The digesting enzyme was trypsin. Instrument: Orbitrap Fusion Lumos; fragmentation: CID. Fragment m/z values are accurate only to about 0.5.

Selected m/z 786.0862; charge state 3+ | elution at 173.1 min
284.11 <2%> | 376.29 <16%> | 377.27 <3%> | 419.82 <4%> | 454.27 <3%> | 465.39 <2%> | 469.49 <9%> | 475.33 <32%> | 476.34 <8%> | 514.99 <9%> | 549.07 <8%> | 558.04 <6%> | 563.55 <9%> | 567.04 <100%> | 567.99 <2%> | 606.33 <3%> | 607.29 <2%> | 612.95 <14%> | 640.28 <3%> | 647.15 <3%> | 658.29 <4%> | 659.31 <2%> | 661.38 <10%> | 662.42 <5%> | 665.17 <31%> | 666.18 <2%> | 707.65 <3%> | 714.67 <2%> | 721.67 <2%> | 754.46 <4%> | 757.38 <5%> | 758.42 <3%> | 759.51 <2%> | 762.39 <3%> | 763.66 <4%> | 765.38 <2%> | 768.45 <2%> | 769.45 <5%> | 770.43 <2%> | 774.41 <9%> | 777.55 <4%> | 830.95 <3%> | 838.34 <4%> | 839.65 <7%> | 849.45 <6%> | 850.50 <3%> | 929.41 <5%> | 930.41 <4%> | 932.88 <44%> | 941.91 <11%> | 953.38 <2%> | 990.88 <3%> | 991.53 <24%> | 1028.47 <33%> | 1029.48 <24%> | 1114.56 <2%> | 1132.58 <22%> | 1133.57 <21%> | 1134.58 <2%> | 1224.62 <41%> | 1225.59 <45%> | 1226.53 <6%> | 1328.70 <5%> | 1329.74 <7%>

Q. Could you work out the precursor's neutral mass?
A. The neutral mass is 2355.237 Da, from (m/z − 1.00728) × 3.

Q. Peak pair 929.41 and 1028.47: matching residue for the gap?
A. Here the gap is 99.06, a match for valine (V) with its residue mass of 99.07.

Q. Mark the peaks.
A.
| m/z | ion |
|---|---|
| 376.29 | y1 +K(+229.16) |
| 475.33 | y2 +V |
| 661.38 | y3 +W |
| 762.39 | y4 +T |
| 849.45 | y5 +S |
| 1132.58 | y8 +PGE |
| 567.04 | y8 2+ |
| 1328.70 | y10 +PV |
| 665.17 | y10 2+ |
| 606.33 | b3 +(+229.16)-QTF |
| 769.45 | b4 +Y |
| 929.41 | b5 +C(+57.02) |
| 1028.47 | b6 +V |
| 514.99 | b6 2+ |
| 563.55 | b7 2+ +P |
| 1224.62 | b8 +V |
| 612.95 | b8 2+ |
| 754.46 | b11 2+ +PGE |
| 941.91 | b14 2+ +STW |
| 932.88 | b14-H2O 2+ |
| 377.27 | y1 iso1 |
| 476.34 | y2 iso1 |
| 607.29 | b3 iso1 |
| 662.42 | y3 iso1 |
| 770.43 | b4 iso1 |
| 850.50 | y5 iso1 |
| 930.41 | b5 iso1 |
| 1029.48 | b6 iso1 |

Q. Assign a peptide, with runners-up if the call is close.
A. (+229.16)-QTFYC(+57.02)VPVPGESTWVK(+229.16)
Confidence: 0.99

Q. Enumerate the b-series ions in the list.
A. b3, b4, b5, b6, b7, b8, b11 and b14.

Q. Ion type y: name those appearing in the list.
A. y1, y2, y3, y4, y5, y8 and y10.